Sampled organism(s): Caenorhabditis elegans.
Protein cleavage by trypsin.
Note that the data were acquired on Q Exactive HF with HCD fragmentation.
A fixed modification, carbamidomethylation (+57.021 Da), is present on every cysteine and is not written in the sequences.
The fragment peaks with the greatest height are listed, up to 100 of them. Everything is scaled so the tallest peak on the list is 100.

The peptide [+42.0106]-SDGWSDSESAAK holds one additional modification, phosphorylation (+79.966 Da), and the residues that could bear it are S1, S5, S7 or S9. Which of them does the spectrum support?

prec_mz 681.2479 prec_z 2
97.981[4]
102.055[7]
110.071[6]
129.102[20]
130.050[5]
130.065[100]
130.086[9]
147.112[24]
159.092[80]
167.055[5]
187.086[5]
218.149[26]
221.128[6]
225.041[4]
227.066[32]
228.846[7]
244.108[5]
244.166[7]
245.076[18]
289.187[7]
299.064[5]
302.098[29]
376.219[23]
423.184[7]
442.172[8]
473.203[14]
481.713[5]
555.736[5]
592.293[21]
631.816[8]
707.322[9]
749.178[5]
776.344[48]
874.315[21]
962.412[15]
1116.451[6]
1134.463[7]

Modification site S5, peptide [+42.0106]-SDGWS[+79.9663]DSESAAK. The ions y6 at 592.293 and y7 at 707.322 fit S5 and not S7. There is a fit between b2 at 245.076, b3 at 302.098 and y8 at 874.315 and S5, and none between b2 at 245.076, b3 at 302.098 and y8 at 874.315 and S1. A fit to y4 at 376.219, y6 at 592.293 and y7 at 707.322 is obtained with S5 and not with S9.

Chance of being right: 99%
Matched peaks: 147.11 = y1, 218.15 = y2, 289.19 = y3, 376.22 = y4, 592.29 = y6, 707.32 = y7, 874.32 = y8, 130.05 = b1, 245.08 = b2, 302.10 = b3, 129.10 = y1-H2O, 130.09 = y1-NH3, 776.34 = y8-H3PO4, 962.41 = y9-H3PO4, 481.71 = y9-H3PO4 2+, 1134.46 = y11-H3PO4, 227.07 = b2-H2O, 102.06 = a1, 244.11 = int(GW), 159.09 = immonium W